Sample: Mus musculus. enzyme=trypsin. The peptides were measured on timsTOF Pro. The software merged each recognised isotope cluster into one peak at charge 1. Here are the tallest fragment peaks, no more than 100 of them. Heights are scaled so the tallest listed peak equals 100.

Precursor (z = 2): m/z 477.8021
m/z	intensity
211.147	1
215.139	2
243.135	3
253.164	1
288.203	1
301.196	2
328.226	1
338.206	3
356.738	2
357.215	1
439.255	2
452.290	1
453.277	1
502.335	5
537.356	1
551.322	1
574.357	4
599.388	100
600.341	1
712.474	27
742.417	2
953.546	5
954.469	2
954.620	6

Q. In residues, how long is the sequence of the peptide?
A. 7 residues.

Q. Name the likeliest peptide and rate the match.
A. ELLPK(hib)IR (confidence 90%)

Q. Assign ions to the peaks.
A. {"215.14": "a2", "243.14": "b2", "288.20": "y2", "328.23": "a3", "338.21": "b3-H2O", "356.74": "y5(2+)", "453.28": "b4", "502.34": "y3", "599.39": "y4", "712.47": "y5"}

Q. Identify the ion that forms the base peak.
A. m/z 599.388: y4, the last 4 residues (PKIR), charge 1+.

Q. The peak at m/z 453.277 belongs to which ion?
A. The ion b4 gives the peak at m/z 453.277; it corresponds to the first 4 residues (ELLP), charge 1+.

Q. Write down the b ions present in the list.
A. b2 and b4.